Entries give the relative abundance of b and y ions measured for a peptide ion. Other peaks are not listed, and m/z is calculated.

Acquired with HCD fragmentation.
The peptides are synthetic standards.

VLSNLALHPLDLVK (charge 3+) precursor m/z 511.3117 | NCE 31
147.1128 <14> (y1)
213.1598 <24> (b2)
246.1812 <3> (y2)
342.7182 <3> (y6(2+))
359.2653 <6> (y3)
411.2476 <5> (y7(2+))
467.7896 <4> (y8(2+))
474.2922 <3> (y4)
503.3082 <9> (y9(2+))
559.8502 <8> (y10(2+))
616.8717 <11> (y11(2+))
660.3877 <100> (y12(2+))
684.4291 <34> (y6)
716.9297 <31> (y13(2+))
821.4880 <23> (y7)
934.5720 <11> (y8)
1005.6091 <13> (y9)
1118.6932 <3> (y10)
1173.6626 <7> (b11)

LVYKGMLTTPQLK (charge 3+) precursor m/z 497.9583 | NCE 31
147.1128 <24> (y1)
213.1598 <32> (b2)
243.1577 <13> (y4(2+))
260.1969 <14> (y2)
293.6816 <6> (y5(2+))
376.2231 <2> (b3)
388.2554 <7> (y3)
485.3082 <100> (y4)
558.8259 <29> (y10(2+))
561.3395 <4> (b5)
586.3559 <31> (y5)
640.3575 <54> (y11(2+))
687.4036 <42> (y6)
689.8918 <21> (y12(2+))
692.3800 <24> (b6)
800.4876 <18> (y7)
805.4641 <12> (b7)
906.5117 <4> (b8)
931.5281 <6> (y8)
988.5496 <34> (y9)

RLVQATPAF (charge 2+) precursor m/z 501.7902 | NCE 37
166.0863 <48> (y1)
237.1234 <21> (y2)
249.1634 <14> (b4(2+))
270.1924 <6> (b2)
284.6819 <7> (b5(2+))
334.1761 <59> (y3)
335.2057 <7> (b6(2+))
369.2609 <22> (b3)
435.2238 <3> (y4)
497.3195 <42> (b4)
568.3566 <50> (b5)
669.4042 <100> (b6)
766.4570 <5> (b7)
837.4941 <24> (b8)

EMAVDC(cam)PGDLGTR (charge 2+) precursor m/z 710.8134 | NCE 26
175.1190 <2> (y1)
261.0904 <20> (b2)
276.1666 <2> (y2)
332.1275 <34> (b3)
333.1881 <10> (y3)
358.1903 <2> (y7(2+))
431.1959 <7> (b4)
438.2056 <8> (y8(2+))
446.2722 <15> (y4)
495.7191 <3> (y9(2+))
545.2533 <8> (y10(2+))
546.2228 <5> (b5)
561.2991 <2> (y5)
580.7719 <8> (y11(2+))
618.3206 <5> (y6)
646.2921 <2> (y12(2+))
706.2535 <4> (b6)
715.3734 <85> (y7)
875.4040 <44> (y8)
975.3546 <1> (b9)
990.4309 <100> (y9)
1088.4387 <1> (b10)
1089.4994 <27> (y10)
1160.5365 <22> (y11)

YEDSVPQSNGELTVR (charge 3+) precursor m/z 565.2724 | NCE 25
175.1190 <25> (y1)
293.1132 <39> (b2)
408.1401 <17> (b3)
488.3191 <21> (y4)
495.1722 <13> (b4)
550.7884 <100> (y10(2+))
594.2406 <44> (b5)
674.3832 <40> (y6)
788.4261 <18> (y7)
875.4581 <28> (y8)

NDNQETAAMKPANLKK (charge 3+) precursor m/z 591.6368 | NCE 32
147.1128 <40> (y1)
230.0771 <46> (b2)
275.2078 <13> (y2)
335.7159 <9> (y6(2+))
344.1201 <9> (b3)
399.7634 <6> (y7(2+))
465.2837 <4> (y8(2+))
500.8022 <18> (y9(2+))
502.3347 <5> (y4)
536.3208 <25> (y10(2+))
586.8446 <47> (y11(2+))
651.3659 <42> (y12(2+))
670.4246 <100> (y6)
715.3952 <27> (y13(2+))
772.4167 <44> (y14(2+))
798.5196 <22> (y7)
829.9302 <25> (y15(2+))
844.3431 <4> (b8)
929.5601 <20> (y8)
1000.5972 <15> (y9)
1071.6343 <10> (y10)
1103.4786 <6> (b10)
1172.6820 <13> (y11)
1301.7246 <8> (y12)

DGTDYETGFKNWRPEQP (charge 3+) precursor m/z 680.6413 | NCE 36
116.0706 <100> (y1)
173.0557 <17> (b2)
244.1292 <5> (y2)
274.1034 <7> (b3)
626.3256 <14> (y5)
680.3439 <18> (y11(2+))
812.4050 <22> (y6)
883.9103 <6> (y14(2+))
926.4479 <29> (y7)
1054.5428 <9> (y8)
1258.6327 <15> (y10)

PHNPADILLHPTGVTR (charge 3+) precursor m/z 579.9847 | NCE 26
235.1190 <91> (b2)
349.1619 <22> (b3)
384.2116 <15> (y7(2+))
533.3042 <4> (y5)
553.8376 <13> (y10(2+))
554.7985 <20> (b10(2+))
630.3569 <95> (y6)
632.2787 <6> (b6)
695.3961 <89> (y13(2+))
752.4175 <100> (y14(2+))
767.4158 <36> (y7)
820.9470 <11> (y15(2+))
858.4468 <5> (b8)
880.4999 <12> (y8)
971.5309 <20> (b9)

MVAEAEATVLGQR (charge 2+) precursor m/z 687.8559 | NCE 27
175.1190 <7> (y1)
231.1162 <64> (b2)
302.1533 <35> (b3)
303.1775 <1> (y2)
360.1990 <42> (y3)
431.1959 <25> (b4)
472.7616 <2> (y9(2+))
473.2831 <40> (y4)
502.2330 <12> (b5)
572.3515 <27> (y5)
572.8015 <6> (y11(2+))
622.3357 <2> (y12(2+))
631.2756 <11> (b6)
673.3992 <49> (y6)
702.3127 <5> (b7)
744.4363 <70> (y7)
803.3604 <4> (b8)
873.4789 <73> (y8)
902.4288 <1> (b9)
944.5160 <83> (y9)
1073.5586 <45> (y10)
1144.5957 <100> (y11)
1243.6641 <5> (y12)

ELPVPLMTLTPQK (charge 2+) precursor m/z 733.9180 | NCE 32
147.1128 <7> (y1)
243.1339 <15> (b2)
275.1714 <2> (y2)
340.1867 <12> (b3)
372.2242 <27> (y3)
473.2718 <13> (y4)
514.7941 <47> (y9(2+))
586.3559 <2> (y5)
612.8547 <1> (y11(2+))
669.3967 <1> (y12(2+))
687.4036 <12> (y6)
818.4440 <25> (y7)
931.5281 <7> (y8)
1028.5809 <100> (y9)
1127.6493 <2> (y10)
1224.7020 <21> (y11)

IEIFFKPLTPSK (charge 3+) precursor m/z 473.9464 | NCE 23
147.1128 <7> (y1)
243.1339 <44> (b2)
321.6947 <8> (y6(2+))
331.1976 <6> (y3)
356.2180 <3> (b3)
459.2764 <5> (y8(2+))
532.8106 <28> (y9(2+))
545.3208 <3> (b9(2+))
545.3293 <3> (y5)
589.3526 <100> (y10(2+))
642.3821 <13> (y6)
653.8739 <58> (y11(2+))

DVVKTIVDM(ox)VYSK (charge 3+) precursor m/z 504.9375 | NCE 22
147.1128 <4> (y1)
215.1026 <27> (b2)
234.1448 <4> (y2)
314.1711 <2> (b3)
322.1596 <3> (y5(2+))
378.2367 <1> (b7(2+))
379.6731 <10> (y6(2+))
397.2082 <13> (y3)
429.2073 <8> (y7(2+))
435.7502 <1> (b8(2+))
485.7493 <2> (y8(2+))
496.2766 <13> (y4)
509.2679 <4> (b9(2+))
543.3137 <3> (b5)
600.3207 <16> (y10(2+))
643.3120 <10> (y5)
649.8549 <100> (y11(2+))
656.3978 <28> (b6)
683.8498 <1> (b12(2+))
755.4662 <3> (b7)
758.3389 <30> (y6)
857.4073 <6> (y7)
870.4931 <4> (b8)
1017.5285 <3> (b9)
1071.5391 <4> (y9)
1116.5969 <1> (b10)

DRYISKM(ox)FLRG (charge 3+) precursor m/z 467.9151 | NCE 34
232.1404 <9> (y2)
246.6501 <2> (y4(2+))
272.1353 <17> (b2)
318.1610 <4> (b5(2+))
320.1678 <6> (y5(2+))
345.2245 <33> (y3)
382.2085 <2> (b6(2+))
384.2153 <8> (y6(2+))
427.7313 <5> (y7(2+))
435.1987 <34> (b3)
455.7262 <4> (b7(2+))
484.2733 <2> (y8(2+))
492.2929 <100> (y4)
529.2604 <1> (b8(2+))
548.2827 <44> (b4)
565.8050 <2> (y9(2+))
635.3148 <46> (b5)
639.3283 <35> (y5)
763.4097 <36> (b6)
767.4233 <3> (y6)
854.4553 <2> (y7)